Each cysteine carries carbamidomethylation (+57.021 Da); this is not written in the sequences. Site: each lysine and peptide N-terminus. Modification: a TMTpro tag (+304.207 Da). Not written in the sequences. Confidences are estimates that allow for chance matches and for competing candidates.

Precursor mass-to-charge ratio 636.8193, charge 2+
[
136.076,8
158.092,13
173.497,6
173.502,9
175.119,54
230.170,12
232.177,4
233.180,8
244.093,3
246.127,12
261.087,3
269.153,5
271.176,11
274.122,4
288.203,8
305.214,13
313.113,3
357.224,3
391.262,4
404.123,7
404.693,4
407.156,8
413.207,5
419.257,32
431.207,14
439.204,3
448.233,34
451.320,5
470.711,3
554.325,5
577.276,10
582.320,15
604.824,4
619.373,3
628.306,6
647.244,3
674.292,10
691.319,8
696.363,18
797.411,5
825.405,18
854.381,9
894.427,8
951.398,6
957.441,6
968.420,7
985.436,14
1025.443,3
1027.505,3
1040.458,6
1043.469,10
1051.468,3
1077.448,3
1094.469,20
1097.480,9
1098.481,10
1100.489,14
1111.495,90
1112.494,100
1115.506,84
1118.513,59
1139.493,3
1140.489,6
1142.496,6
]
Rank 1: NYNECIR [confident]
Mods: only the fixed ones
Molecular formula: C47[13C]7H86N14[15N]2O17S
Calculated mass: 1271.6253 Da
Error: -1.0 ppm
Bonds covered: 6 of 6
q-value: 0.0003
Organism: Rattus norvegicus
Neutral mass: 1271.624 Da
Peak identities: 175.119: y1; 448.233: y3; 419.257: b1; 696.363: b3; 825.405: b4; 582.320: b2; 985.436: b5; 431.207: y3-NH3; 305.214: whole tag; 158.092: y1-NH3; 271.176: y2-NH3; 674.292: y5-NH3; 577.276: y4; 854.381: y6; 288.203: y2; 691.319: y5; 136.076: immonium Y; 407.156: internal YNE; 404.123: internal NEC; 957.441: a5; 628.306: parent-NH3++; 797.411: a4; 554.325: a2; 391.262: a1

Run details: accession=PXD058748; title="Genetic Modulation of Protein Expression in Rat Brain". The sample under study is from Rattus norvegicus. Experimental condition: material: whole brain. The digestion used trypsin. Mass spectrometer: Orbitrap Fusion. Fragmentation method: HCD.